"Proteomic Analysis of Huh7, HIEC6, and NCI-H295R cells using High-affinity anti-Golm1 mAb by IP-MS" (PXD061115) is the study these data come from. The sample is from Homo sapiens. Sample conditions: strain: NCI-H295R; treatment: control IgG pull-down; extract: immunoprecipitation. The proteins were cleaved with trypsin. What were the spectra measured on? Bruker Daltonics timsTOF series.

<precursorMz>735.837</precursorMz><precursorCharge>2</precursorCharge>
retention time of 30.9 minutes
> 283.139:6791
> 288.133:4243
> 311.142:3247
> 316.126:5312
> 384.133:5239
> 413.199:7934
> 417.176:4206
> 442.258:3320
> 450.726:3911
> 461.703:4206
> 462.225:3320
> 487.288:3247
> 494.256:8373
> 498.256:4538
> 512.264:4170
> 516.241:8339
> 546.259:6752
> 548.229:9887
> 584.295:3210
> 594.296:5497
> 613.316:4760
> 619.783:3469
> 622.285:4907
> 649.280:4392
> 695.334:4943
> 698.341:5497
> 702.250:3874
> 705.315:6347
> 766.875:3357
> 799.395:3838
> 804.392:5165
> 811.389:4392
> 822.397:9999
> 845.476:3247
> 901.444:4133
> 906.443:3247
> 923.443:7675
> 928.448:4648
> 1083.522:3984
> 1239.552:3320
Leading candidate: YFPDVTVTWEVD
Confidence: 85%
PTMs: none
Monoisotopic mass: 1469.6715 Da
Explained intensity: 42%
Bonds covered: 4 of 11
Observed mass: 1469.659 Da
Ions assigned:
mz,ion
822.397,b(7)
548.229,y(4)
516.241,int VTWE
413.199,int PDVT
923.443,b(8)
283.139,a(2)
705.315,b(6)-H2O
804.392,b(7)-H2O
622.285,b(5)
613.316,int PDVTVT
649.280,y(5)
417.176,int TWE
311.142,b(2)